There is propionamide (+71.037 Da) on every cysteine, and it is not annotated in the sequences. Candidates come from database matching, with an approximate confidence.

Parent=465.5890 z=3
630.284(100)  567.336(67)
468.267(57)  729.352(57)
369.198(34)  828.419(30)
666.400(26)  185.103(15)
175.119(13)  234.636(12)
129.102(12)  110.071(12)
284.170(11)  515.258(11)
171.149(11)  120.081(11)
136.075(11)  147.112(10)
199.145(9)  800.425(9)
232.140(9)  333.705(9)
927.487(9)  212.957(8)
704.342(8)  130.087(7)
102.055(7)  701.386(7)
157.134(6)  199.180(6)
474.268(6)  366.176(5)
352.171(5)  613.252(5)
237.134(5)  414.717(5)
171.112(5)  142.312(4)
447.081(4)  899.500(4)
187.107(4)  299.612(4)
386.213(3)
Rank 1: RASAEDVVVVHGR
Reliability: secure
Modifications: none; Molecular formula: C58H99N21O19; Theoretical neutral mass: 1393.7426 Da; Precursor error: +1.8 ppm; Matched intensity: 82%; Protein's organism: Bos taurus; Order taken from the database: R1-A4
Interpreted peaks: y1 +R (175.12) | y2 +G (232.14) | y3 +H (369.20) | y3++ (185.10) | y4 +V (468.27) | y4++ (234.64) | y5 +V (567.34) | y5++ (284.17) | y6 +V (666.40) | y6++ (333.71) | b4 (386.21) | b5 +E (515.26) | b6 +D (630.28) | b7 +V (729.35) | b8 +V (828.42) | b8++ (414.72) | b9 +V (927.49) | y3-NH3 (352.17) | b6-NH3 (613.25) | a8 (800.43) | int(VV-CO) (171.15) | int(VV) (199.15) | int(VH) (237.13) | imm(E) (102.06) | imm(H) (110.07)

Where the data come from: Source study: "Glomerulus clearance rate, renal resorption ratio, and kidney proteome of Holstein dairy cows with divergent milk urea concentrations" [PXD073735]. Sample from Bos taurus. Sample conditions: strain: German Holstein; material: kidney cortex and medulla; medium: total mixed ration, 15% crude protein. enzyme=trypsin. Mass spectrometer used: Q Exactive HF.